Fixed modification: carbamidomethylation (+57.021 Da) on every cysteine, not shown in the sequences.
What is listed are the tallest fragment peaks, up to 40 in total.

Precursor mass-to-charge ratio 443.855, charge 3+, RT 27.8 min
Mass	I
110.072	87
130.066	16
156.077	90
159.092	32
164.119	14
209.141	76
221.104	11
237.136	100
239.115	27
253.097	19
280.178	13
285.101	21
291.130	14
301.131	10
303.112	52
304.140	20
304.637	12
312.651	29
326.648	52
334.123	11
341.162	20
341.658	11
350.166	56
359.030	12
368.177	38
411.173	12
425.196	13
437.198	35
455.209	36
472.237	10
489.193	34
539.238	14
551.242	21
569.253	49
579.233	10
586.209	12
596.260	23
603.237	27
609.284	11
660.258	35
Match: HVMSNTGNWM[Oxidation]H (prob. 99%)
Modifications: oxidation on M10; Calculated mass: 1328.5390 Da; Share of listed intensity explained: 81%; From protein: Nucleoporin NUP35 (NUP35, Q8NFH5); Location: 202-212; Residues whose order the peaks leave open: H1-V2
Fragment assignments: 110.072 = H immonium, 156.077 = y1, 159.092 = W immonium, 209.141 = a2, 237.136 = b2, 239.115 = y2-CH4SO, 285.101 = y2-H2O, 301.131 = int. NW, 303.112 = y2, 326.648 = b6-H2O(2+), 334.123 = int. WM[Oxidation], 350.166 = b3-H2O, 368.177 = b3, 425.196 = y3-CH4SO, 437.198 = b4-H2O, 455.209 = b4, 489.193 = y3, 539.238 = y4-CH4SO, 551.242 = b5-H2O, 569.253 = b5, 579.233 = b10-NH3(2+), 586.209 = y4-NH3, 596.260 = y5-CH4SO, 603.237 = y4, 660.258 = y5

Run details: The sample was sourced from Homo sapiens. MS2 fragmentation method: HCD.